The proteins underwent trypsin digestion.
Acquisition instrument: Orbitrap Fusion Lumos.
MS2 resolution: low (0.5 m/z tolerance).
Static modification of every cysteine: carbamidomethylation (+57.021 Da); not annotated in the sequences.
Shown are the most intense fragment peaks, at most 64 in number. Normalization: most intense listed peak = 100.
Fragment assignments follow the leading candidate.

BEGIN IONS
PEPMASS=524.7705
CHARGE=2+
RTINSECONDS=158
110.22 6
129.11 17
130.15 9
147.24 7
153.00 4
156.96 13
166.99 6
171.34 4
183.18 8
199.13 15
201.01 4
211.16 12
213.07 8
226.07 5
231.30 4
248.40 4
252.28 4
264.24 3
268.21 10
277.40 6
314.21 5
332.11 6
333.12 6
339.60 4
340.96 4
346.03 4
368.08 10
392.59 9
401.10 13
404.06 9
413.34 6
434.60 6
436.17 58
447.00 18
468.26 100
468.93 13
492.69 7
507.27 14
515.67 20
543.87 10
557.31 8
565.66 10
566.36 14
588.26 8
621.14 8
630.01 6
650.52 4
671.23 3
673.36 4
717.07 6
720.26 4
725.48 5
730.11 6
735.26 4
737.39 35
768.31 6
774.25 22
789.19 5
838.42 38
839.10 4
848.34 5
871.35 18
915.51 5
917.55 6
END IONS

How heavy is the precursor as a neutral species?
1047.526 Da, where the mass equals 2 times (m/z − 1.00728).

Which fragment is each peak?
129.11: y1-H2O
147.24: y1
183.18: a2
211.16: b2
231.30: y4 2+
314.21: y3-H2O
332.11: y3
468.26: y8 2+
515.67: p-H2O 2+
588.26: b5
720.26: y6-NH3
737.39: y6
774.25: b7
838.42: y7
917.55: y8-H2O

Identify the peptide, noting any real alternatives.
LPTEM(ox)EGKK (99%)